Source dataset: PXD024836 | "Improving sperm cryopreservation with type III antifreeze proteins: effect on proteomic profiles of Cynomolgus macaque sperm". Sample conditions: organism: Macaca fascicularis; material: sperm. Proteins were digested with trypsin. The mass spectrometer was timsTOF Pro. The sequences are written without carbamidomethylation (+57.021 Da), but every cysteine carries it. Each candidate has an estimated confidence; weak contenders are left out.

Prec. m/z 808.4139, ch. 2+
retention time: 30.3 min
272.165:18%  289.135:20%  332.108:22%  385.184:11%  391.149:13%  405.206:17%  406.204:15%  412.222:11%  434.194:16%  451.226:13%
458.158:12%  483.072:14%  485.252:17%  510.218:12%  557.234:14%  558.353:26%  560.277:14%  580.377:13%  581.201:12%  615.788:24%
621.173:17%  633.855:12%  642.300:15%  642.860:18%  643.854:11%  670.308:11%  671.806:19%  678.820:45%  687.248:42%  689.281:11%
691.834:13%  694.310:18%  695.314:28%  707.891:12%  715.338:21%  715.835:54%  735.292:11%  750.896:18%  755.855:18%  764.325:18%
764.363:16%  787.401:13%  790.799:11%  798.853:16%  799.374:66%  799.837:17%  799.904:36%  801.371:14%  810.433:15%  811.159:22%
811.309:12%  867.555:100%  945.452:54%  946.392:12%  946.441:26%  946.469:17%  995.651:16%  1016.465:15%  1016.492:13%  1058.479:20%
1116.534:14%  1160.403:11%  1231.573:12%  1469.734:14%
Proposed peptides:
#1 DSEECKPVIINALK (high, 99%)
Calculated mass: 1614.8287 Da | Share of listed intensity explained: 29% | Cleavages seen: 7 of 13 | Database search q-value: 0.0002 | Measured neutral mass: 1614.813 Da
Ion assignments: 332.11: b3, 485.25: CKPV internal, 558.35: y5, 621.17: b5, 633.86: y11-H2O++, 642.86: y11++, 670.31: b12-NH3++, 678.82: b12++, 750.90: y13++, 799.90: precursor-NH3++, 867.56: y8, 995.65: y9, 1058.48: b9, 1469.73: b13